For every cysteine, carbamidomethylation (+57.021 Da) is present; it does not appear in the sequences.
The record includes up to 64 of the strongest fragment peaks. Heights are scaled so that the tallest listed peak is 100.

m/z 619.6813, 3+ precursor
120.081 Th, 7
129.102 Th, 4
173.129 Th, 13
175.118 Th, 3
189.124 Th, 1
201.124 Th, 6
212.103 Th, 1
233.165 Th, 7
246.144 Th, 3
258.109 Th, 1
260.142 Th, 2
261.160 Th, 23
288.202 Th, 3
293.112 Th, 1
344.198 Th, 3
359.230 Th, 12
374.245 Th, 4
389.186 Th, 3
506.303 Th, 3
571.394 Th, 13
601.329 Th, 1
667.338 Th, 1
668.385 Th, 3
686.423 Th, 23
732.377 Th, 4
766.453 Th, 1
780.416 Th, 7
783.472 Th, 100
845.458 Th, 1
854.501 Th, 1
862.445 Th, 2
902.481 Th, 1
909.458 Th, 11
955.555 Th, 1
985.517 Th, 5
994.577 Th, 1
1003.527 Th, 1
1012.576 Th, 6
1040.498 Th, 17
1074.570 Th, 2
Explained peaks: [(175.118, "y1"), (288.202, "y2"), (571.394, "y5"), (686.423, "y6"), (783.472, "y7"), (854.501, "y8"), (955.555, "y9"), (1012.576, "y10"), (260.142, "b2"), (389.186, "b3"), (732.377, "b6"), (845.458, "b7"), (902.481, "b8"), (1003.527, "b9"), (1074.570, "b10"), (766.453, "y7-NH3"), (994.577, "y10-H2O"), (985.517, "b9-H2O"), (233.165, "internal FL-CO"), (261.160, "internal FL"), (344.198, "internal PVF"), (120.081, "immonium F")]
Peptide candidates:
* MKEPVFLGTAPN[Deamidated]GIIIR (confidence 0.99)
Chemical formula: C85H141N21O23S | Calculated mass: 1856.0230 Da | Error: -0.5 ppm | Intensity explained: 70% | Cleavages seen: 11 of 16 | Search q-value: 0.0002 | Protein's organism: Trichoplusia ni | Measured neutral mass: 1856.022 Da | Residues the ladder does not order: M1-K2, P4-F6, G13-I15

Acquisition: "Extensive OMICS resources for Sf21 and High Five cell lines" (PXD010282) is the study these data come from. The study covers Spodoptera frugiperda and Trichoplusia ni. Proteins were digested with trypsin. Multiply charged fragments may be listed at their singly charged m/z, since the data were charge-deconvoluted.